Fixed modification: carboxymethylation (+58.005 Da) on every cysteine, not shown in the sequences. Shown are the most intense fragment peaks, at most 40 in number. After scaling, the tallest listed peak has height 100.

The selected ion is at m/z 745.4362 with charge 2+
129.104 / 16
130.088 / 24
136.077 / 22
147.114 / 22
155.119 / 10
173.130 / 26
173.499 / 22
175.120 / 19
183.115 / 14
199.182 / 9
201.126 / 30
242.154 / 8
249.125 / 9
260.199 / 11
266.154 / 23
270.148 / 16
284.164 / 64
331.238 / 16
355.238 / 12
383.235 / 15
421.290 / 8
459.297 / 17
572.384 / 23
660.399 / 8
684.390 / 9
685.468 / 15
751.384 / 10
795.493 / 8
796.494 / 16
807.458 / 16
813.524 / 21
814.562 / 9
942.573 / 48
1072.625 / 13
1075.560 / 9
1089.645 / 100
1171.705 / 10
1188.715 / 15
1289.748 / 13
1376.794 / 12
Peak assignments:
y9 1089.645
b3-18 284.164
y8 942.573
b2 201.126
a2 173.130
y1-17 130.088
y5 572.384
y1 147.114
y7 813.524
y4 459.297
y1-18 129.104
y3 331.238
y6 685.468
b4-18 383.235
y10 1188.715
b2-18 183.115
y9-17 1072.625
int(QLL) 355.238
y12 1376.794
y2 260.199
int(QL) 242.154
Proposed peptide: ISTVFEQLLQALK (0.99)
Modifications: none | Precursor mass error: +1.8 ppm | Intensity explained: 68% | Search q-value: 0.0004 | Measured neutral mass: 1488.858 Da

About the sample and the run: The sample material stems from Sus scrofa. Conditions of this sample: material: small intestinal submucosa; treatment: decellularized (commercial). Protease for the digest: trypsin. The instrument was Orbitrap Fusion.